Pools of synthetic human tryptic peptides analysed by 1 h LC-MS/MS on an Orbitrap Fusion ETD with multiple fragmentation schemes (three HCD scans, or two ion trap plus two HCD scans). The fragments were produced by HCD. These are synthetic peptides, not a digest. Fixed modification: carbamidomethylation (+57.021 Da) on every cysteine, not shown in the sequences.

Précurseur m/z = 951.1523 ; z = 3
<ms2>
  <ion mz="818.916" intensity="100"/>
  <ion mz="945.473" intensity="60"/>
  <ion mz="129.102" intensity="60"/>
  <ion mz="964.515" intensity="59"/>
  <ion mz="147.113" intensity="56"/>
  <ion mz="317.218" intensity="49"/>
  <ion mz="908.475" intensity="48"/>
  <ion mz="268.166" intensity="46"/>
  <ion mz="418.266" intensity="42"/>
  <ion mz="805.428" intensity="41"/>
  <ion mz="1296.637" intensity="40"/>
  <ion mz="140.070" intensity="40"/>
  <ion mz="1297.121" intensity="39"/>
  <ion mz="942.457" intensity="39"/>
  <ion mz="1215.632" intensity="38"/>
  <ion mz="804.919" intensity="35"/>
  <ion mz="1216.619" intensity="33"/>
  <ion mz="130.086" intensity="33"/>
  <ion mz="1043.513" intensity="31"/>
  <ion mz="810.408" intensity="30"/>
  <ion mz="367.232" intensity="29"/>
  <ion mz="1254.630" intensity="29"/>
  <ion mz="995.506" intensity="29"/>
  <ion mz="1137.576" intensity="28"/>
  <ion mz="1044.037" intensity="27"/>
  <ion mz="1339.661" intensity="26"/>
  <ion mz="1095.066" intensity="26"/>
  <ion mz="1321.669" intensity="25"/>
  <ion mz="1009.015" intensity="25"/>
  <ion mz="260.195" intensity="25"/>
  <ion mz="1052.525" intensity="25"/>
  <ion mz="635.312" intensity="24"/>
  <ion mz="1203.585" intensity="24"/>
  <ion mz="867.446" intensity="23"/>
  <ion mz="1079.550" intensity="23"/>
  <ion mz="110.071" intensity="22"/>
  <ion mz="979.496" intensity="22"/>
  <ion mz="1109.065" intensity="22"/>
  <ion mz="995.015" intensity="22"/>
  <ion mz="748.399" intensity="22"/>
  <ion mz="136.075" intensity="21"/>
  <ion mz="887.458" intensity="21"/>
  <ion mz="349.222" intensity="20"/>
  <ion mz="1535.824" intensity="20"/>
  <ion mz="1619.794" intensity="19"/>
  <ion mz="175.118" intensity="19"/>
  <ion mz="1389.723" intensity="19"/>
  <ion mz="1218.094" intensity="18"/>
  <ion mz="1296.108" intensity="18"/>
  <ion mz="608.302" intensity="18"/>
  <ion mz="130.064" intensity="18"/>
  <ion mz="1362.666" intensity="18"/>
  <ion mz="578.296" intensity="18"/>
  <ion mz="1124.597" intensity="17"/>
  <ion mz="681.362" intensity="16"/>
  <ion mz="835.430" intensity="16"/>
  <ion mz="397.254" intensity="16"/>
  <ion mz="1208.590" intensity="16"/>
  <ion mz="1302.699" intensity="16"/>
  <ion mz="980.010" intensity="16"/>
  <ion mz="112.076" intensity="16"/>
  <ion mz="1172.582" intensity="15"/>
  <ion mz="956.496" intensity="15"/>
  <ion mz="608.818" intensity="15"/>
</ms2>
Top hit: ETPLTREDRPALQEPPWSLGCTGLK
Certainty: 90%
Could also be: none in contention
Molecular formula: C124H199N35O40S
Bonds covered: 11 of 24
Neutral mass: 2850.435 Da
Order not shown by the fragments: E1-D8, R9-E14, P16-W17
Fragment matches: y1-H2O 129.102 | y1-NH3 130.086 | y1 147.113 | y2 260.195 | y3 317.218 | y4 418.266 | y5 578.296 | y11++ 608.302 | y6 635.312 | b6-NH3 681.362 | y7 748.399 | b7-NH3 810.408 | b14++ 818.916 | y8 835.430 | b15++ 867.446 | b8 942.457 | precursor-NH3+++ 945.473 | b17++ 1009.015 | b18-H2O++ 1043.513 | b18++ 1052.525 | b19++ 1109.065 | b20++ 1137.576 | b21-H2O++ 1208.590 | y11 1215.632 | b23++ 1296.637 | b14-NH3 1619.794